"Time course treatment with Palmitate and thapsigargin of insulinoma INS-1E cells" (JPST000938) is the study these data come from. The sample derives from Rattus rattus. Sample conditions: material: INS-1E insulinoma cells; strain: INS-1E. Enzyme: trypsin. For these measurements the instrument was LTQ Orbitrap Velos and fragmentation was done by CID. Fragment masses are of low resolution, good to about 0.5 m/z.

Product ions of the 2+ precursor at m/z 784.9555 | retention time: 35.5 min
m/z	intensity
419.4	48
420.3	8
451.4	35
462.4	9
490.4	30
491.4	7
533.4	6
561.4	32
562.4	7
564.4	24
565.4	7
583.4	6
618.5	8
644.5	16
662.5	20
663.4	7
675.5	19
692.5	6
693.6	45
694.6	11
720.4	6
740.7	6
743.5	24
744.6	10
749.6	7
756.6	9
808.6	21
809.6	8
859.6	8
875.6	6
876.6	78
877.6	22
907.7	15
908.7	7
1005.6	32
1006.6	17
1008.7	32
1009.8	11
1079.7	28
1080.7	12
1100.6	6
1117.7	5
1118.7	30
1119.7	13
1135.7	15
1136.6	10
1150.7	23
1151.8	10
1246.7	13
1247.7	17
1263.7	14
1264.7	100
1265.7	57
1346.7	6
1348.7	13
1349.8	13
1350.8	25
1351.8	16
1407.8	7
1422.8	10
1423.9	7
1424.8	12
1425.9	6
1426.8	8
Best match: [iTRAQ8plex]-NAATVDELK[iTRAQ8plex], probability 99%
Mods: an iTRAQ 8-plex tag on the N-terminus and an iTRAQ 8-plex tag on K9 | Intensity explained: 64% | Bonds covered: 8 of 8 | Precursor neutral mass: 1567.896 Da
Assignments: 451.4: y(1), 564.4: y(2), 693.6: y(3), 808.6: y(4), 907.7: y(5), 1008.7: y(6), 1079.7: y(7), 1150.7: y(8), 419.4: b(1), 490.4: b(2), 561.4: b(3), 662.5: b(4), 876.6: b(6), 1005.6: b(7), 1118.7: b(8), 675.5: y(3)-H2O, 644.5: b(4)-H2O, 743.5: b(5)-H2O, 859.6: b(6)-NH3, 1100.6: b(8)-H2O, 462.4: a(2), 533.4: a(3), 420.3: b(1) isotope, 491.4: b(2) isotope, 562.4: b(3) isotope, 565.4: y(2) isotope, 663.4: b(4) isotope, 694.6: y(3) isotope, 744.6: b(5)-H2O isotope, 809.6: y(4) isotope, 877.6: b(6) isotope, 908.7: y(5) isotope, 1006.6: b(7) isotope, 1009.8: y(6) isotope, 1080.7: y(7) isotope, 1119.7: b(8) isotope, 1151.8: y(8) isotope